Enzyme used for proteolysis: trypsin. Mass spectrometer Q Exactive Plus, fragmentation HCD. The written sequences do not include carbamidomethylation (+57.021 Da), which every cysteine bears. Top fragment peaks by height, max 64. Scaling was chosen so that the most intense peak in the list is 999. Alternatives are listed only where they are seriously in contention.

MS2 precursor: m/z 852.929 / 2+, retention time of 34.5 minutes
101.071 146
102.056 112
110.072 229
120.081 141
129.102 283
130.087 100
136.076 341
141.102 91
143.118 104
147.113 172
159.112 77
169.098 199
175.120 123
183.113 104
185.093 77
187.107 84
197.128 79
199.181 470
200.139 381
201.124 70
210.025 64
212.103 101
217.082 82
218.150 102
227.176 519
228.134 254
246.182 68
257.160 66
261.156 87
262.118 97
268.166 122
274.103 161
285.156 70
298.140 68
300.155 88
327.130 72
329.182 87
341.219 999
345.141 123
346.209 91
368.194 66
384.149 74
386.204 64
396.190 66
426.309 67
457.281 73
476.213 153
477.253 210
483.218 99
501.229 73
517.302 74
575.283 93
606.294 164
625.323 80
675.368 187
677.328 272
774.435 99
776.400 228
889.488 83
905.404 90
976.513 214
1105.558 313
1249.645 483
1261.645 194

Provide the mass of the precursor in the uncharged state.
Using (m/z − 1.00728) × 2, the mass is 1703.843 Da.

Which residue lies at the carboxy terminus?
The residue is lysine (K).

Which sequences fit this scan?
VSEGAGVESIVAEMQAK - 0.99

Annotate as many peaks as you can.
{"y1": 147.11, "y2": 218.15, "y3": 346.21, "y4": 477.25, "y5": 606.29, "y6": 677.33, "y7": 776.40, "y8": 889.49, "y9": 976.51, "y10": 1105.56, "y12": 1261.65, "b2": 187.11, "b6": 501.23, "y1-H2O": 129.10, "y1-NH3": 130.09, "y2-H2O": 200.14, "y2-NH3": 201.12, "y3-NH3": 329.18, "b2-H2O": 169.10, "b3-H2O": 298.14, "b6-H2O": 483.22, "a2": 159.11, "internal-AGV": 228.13, "internal-SEG": 274.10, "internal-GAGV": 285.16, "internal-VAE": 300.16, "internal-SEGA": 345.14, "imm(Q)": 101.07, "imm(E)": 102.06}